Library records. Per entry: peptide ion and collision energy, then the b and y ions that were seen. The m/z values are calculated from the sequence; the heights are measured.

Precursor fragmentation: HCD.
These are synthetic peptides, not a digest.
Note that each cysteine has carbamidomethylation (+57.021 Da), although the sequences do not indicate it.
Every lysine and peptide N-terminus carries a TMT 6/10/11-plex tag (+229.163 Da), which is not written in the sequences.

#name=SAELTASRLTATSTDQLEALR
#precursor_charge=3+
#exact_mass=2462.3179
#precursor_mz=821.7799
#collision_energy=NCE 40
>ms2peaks
1) 175.119 <100> "y(1)"
2) 288.203 <10> "y(2)"
3) 317.202 <32> "b(1)"
4) 359.240 <43> "y(3)"
5) 388.239 <19> "b(2)"
6) 488.283 <10> "y(4)"
7) 517.282 <54> "b(3)"
8) 523.296 <14> "b(8)(2+)"
9) 579.838 <7> "b(9)(2+)"
10) 601.367 <17> "y(5)"
11) 630.366 <55> "b(4)"
12) 665.880 <11> "b(11)(2+)"
13) 716.404 <12> "b(12)(2+)"
14) 729.425 <81> "y(6)"
15) 731.414 <43> "b(5)"
16) 759.920 <10> "b(13)(2+)"
17) 802.451 <33> "b(6)"
18) 810.444 <18> "b(14)(2+)"
19) 844.452 <15> "y(7)"
20) 866.963 <6> "y(16)(2+)"
21) 867.957 <100> "b(15)(2+)"
22) 889.483 <15> "b(7)"
23) 917.487 <8> "y(17)(2+)"
24) 931.987 <47> "b(16)(2+)"
25) 945.500 <16> "y(8)"
26) 974.029 <16> "y(18)(2+)"
27) 988.529 <19> "b(17)(2+)"
28) 1032.532 <24> "y(9)"
29) 1053.050 <17> "b(18)(2+)"
30) 1074.069 <11> "y(20)(2+)"
31) 1088.568 <12> "b(19)(2+)"
32) 1133.580 <32> "y(10)"
33) 1145.110 <15> "b(20)(2+)"
34) 1204.617 <21> "y(11)"
35) 1305.664 <24> "y(12)"
36) 1418.749 <31> "y(13)"
END

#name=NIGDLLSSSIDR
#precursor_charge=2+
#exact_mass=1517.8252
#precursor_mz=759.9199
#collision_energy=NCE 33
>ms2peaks
1) 175.119 <100> "y(1)"
2) 290.146 <4> "y(2)"
3) 344.213 <69> "b(1)"
4) 457.297 <27> "b(2)"
5) 490.262 <3> "y(4)"
6) 514.319 <10> "b(3)"
7) 577.294 <4> "y(5)"
8) 629.346 <90> "b(4)"
9) 664.326 <14> "y(6)"
10) 742.430 <41> "b(5)"
11) 777.410 <10> "y(7)"
12) 855.514 <28> "b(6)"
13) 890.494 <66> "y(8)"
14) 942.546 <12> "b(7)"
15) 1005.521 <7> "y(9)"
16) 1029.578 <7> "b(8)"
17) 1062.543 <38> "y(10)"
18) 1116.610 <9> "b(9)"
19) 1175.627 <28> "y(11)"
20) 1344.721 <28> "b(11)"
END

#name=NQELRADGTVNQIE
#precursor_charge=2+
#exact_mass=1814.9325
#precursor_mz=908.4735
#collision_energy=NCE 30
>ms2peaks
1) 148.060 <4> "y(1)"
2) 261.145 <4> "y(2)"
3) 344.213 <6> "b(1)"
4) 389.203 <2> "y(3)"
5) 472.272 <4> "b(2)"
6) 503.246 <3> "y(4)"
7) 528.785 <37> "b(7)(2+)"
8) 601.314 <8> "b(3)"
9) 602.314 <2> "y(5)"
10) 607.820 <3> "b(9)(2+)"
11) 657.354 <9> "b(10)(2+)"
12) 714.376 <22> "b(11)(2+)"
13) 760.384 <6> "y(7)"
14) 778.405 <100> "b(12)(2+)"
15) 834.947 <55> "b(13)(2+)"
16) 870.500 <3> "b(5)"
17) 1056.564 <18> "b(7)"
18) 1214.633 <2> "b(9)"
19) 1215.633 <4> "y(11)"
20) 1313.701 <4> "b(10)"
21) 1427.744 <2> "b(11)"
END